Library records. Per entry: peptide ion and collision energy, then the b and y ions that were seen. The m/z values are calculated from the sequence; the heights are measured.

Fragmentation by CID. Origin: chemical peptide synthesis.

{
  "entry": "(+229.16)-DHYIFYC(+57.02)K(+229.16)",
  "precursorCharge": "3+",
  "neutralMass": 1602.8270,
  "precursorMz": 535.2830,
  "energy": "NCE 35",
  "moz": [453.240,379.705,699.370,846.438,758.403,323.163,376.276,645.319,482.256,423.723,350.189,480.265,905.472,614.787,268.657,1068.535,561.796,241.632,345.197,959.522],
  "RelativeIntensity": [999,939,849,629,609,539,460,450,410,360,290,220,210,180,100,40,30,20,20,20],
  "annotation": ["b5++","b4++","y3+","y4+","b4+","b3++","y1+","b3+","b2+","y4++","y3++","y5++","b5+","b7++","y2++","b6+","y6++","b2++","b1+","y5+"]
}

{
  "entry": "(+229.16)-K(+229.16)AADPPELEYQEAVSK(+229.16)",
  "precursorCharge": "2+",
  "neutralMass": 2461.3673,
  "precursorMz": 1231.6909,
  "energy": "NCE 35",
  "moz": [1618.853,844.529,1167.677,587.428,729.502,1182.620,658.465,1053.578,1295.704,1424.747,1875.954,463.308,633.413,1038.635,1409.804,1521.800,1733.880,1829.969],
  "RelativeIntensity": [999,829,130,40,30,30,20,20,20,20,20,10,10,10,10,10,10,10],
  "annotation": ["y12+","b4+","b7+","b1+","b3+","y8+","b2+","y7+","y9+","y10+","y15+","y2+","y4+","b6+","b9+","y11+","y13+","b12+"]
}

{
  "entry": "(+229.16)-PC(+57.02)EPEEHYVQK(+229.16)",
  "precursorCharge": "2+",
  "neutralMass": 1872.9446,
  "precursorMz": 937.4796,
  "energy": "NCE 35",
  "moz": [1258.663,616.296,971.434,903.525,504.334,603.403,1108.493,1370.625,766.466,842.392,1271.556,487.254,1032.568,376.276,1498.683,1387.706,554.750,636.282,685.816,749.845,1161.610,713.349,1547.736,629.835,694.356],
  "RelativeIntensity": [999,629,420,410,320,320,320,320,310,290,270,230,210,200,170,80,60,60,50,50,50,40,30,20,10],
  "annotation": ["y8+","b3+","b6+","y5+","y2+","y3+","b7+","b9+","y4+","b5+","b8+","b2+","y6+","y1+","b10+","y9+","b7++","b8++","b9++","b10++","y7+","b4+","y10+","y8++","y9++"]
}